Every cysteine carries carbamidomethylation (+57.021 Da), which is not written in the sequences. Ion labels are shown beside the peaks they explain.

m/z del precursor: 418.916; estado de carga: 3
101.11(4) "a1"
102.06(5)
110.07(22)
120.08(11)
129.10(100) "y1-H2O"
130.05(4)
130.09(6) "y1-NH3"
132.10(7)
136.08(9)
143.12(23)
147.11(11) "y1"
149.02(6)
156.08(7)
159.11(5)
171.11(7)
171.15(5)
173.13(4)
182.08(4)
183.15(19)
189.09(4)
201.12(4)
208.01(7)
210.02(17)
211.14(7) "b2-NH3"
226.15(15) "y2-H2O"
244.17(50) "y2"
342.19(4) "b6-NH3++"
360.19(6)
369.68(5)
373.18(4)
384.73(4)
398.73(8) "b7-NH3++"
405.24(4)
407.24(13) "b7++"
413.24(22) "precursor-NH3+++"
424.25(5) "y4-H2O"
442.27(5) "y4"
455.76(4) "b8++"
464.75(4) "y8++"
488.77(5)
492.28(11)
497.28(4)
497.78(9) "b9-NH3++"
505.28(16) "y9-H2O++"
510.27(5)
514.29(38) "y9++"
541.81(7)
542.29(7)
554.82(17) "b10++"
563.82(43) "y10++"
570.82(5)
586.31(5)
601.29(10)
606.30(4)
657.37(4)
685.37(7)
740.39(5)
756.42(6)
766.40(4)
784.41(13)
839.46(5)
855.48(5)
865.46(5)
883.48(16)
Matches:
1. KVVGRCLPTPK (confidence 99%)
Modified residues: only the fixed ones | Monoisotopic mass: 1253.7278 Da | Share of listed intensity explained: 54% | Backbone bonds with an ion: 7 of 10 | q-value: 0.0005 | Organism: Homo sapiens | Measured neutral mass: 1253.726 Da | Cleavage: one end was not made by the enzyme | Residues the ladder does not order: G4-L7

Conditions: Organism(s): Homo sapiens. Sample details: material: prefrontal cortex, sarkosyl-insoluble filament extract; clinical group: FTLD-TDP type C; extract: sarkosyl-insoluble, chymotrypsin digest; fraction: 2. Proteolysis: chymotrypsin. The fragmentation method was HCD, and the measurements were made on Q Exactive Plus.